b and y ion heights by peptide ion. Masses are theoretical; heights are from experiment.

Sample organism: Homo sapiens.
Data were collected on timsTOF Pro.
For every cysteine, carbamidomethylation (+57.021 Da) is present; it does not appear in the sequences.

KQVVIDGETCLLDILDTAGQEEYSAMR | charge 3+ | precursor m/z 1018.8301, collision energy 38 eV
306.159: 100 [y2]
377.197: 55 [y3]
455.298: 70 [b4]
464.229: 57 [y4]
568.382: 74 [b5]
622.321: 61 [b11 2+]
678.863: 45 [b12 2+]
683.409: 46 [b6]
736.377: 94 [b13 2+]
740.430: 32 [b7]
756.334: 18 [y6]
792.372: 74 [y14 2+]
792.919: 76 [b14 2+]
869.473: 51 [b8]
906.428: 38 [y16 2+]
906.974: 69 [b16 2+]
957.498: 65 [b17 2+]
1013.436: 99 [y8]
1021.527: 73 [b19 2+]
1070.457: 38 [y9]
1085.557: 70 [b20 2+]
1130.551: 33 [b10]
1141.494: 8 [y10]
1242.542: 71 [y11]
1357.569: 49 [y12]
1399.665: 37 [y25 2+]
1470.653: 30 [y13]
1471.746: 46 [b13]

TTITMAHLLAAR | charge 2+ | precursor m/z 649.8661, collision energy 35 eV
203.103: 70 [b2]
316.187: 34 [b3]
317.193: 48 [y3]
417.234: 76 [b4]
430.277: 32 [y4]
543.361: 61 [y5]
548.275: 70 [b5]
619.312: 49 [b6]
680.420: 100 [y6]
751.457: 99 [y7]
756.371: 60 [b7]
869.455: 24 [b8]
882.498: 80 [y8]
982.539: 28 [b9]
983.545: 58 [y9]
1096.630: 26 [y10]

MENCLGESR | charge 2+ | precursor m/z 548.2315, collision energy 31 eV
262.151: 57 [y2]
448.215: 50 [y4]
561.299: 100 [y5]
721.330: 41 [y6]
835.373: 56 [y7]
964.415: 46 [y8]

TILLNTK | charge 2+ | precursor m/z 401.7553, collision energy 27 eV
248.160: 42 [y2]
362.203: 55 [y3]
475.287: 84 [y4]
555.350: 22 [b5]
588.372: 100 [y5]
701.456: 19 [y6]

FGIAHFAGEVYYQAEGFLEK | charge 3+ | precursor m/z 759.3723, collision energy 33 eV
526.277: 36 [b5]
536.308: 42 [y4]
542.769: 100 [y9 2+]
593.329: 75 [y5]
596.793: 30 [b11 2+]
624.301: 18 [y10 2+]
673.346: 17 [b6]
678.325: 37 [b12 2+]
722.372: 26 [y6]
738.356: 35 [y12 2+]
744.383: 31 [b7]
777.872: 47 [b14 2+]
793.409: 72 [y7]
801.404: 40 [b8]
921.468: 42 [y8]
930.447: 47 [b9]
1029.515: 39 [b10]
1065.502: 51 [b19 2+]
1084.531: 19 [y9]
1192.579: 45 [b11]
1247.594: 11 [y10]

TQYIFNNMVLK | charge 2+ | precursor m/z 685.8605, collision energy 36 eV
506.261: 100 [b4]
604.349: 44 [y5]
718.392: 24 [y6]
865.460: 90 [y7]
881.415: 53 [b7]
978.544: 80 [y8]
1141.607: 49 [y9]

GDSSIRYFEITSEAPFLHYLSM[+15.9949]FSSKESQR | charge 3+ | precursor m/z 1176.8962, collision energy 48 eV
303.178: 91 [y2]
390.188: 100 [b7 2+]
390.210: 80 [y3]
460.204: 60 [b5]
926.437: 90 [b8]
968.480: 93 [y8]
1181.063: 71 [y20 2+]
1354.639: 10 [b23 2+]